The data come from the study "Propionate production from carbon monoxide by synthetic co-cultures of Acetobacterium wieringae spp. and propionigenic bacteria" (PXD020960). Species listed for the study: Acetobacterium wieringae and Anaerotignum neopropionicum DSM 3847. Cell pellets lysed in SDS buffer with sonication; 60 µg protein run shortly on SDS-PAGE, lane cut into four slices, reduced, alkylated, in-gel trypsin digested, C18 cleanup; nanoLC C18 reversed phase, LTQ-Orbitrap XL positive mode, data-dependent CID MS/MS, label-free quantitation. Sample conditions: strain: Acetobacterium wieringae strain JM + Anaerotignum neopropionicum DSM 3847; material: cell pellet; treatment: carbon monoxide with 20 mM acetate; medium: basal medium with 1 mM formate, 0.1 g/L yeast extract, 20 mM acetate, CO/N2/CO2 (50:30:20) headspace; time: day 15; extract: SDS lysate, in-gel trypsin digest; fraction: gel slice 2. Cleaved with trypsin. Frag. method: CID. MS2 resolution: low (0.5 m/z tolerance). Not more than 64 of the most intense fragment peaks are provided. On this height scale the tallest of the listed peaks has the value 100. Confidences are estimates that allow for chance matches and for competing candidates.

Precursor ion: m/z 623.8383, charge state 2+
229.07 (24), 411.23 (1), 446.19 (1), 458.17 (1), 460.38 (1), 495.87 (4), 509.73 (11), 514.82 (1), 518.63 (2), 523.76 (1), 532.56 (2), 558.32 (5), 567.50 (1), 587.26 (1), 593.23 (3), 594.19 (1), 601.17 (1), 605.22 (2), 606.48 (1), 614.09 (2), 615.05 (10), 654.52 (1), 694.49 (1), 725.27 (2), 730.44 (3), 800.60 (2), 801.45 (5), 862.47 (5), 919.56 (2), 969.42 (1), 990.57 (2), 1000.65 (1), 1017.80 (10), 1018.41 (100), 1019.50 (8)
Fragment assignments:
y_2: 229.07
y_6: 593.23
y_7: 730.44
y_8: 801.45
b_8: 862.47
b_10: 1018.41
b_10++: 509.73
b_11++: 558.32
p-H2O++: 615.05
y_6 13C: 594.19
b_10 13C: 1019.50
Leading candidate: FANIAHAHGVPL
How sure: 0.99
Alternatives: none found
Molecular formula: C58H87N17O14
Calculated mass: 1245.6618 Da
Backbone bonds with an ion: 6 of 11
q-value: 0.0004
Protein: Methionine gamma-lyase (mdeA_1, A0A136WFP8)
Taxon: Anaerotignum neopropionicum
Order not fixed by the main ion series: F1-I4, A7-H8, G9-V10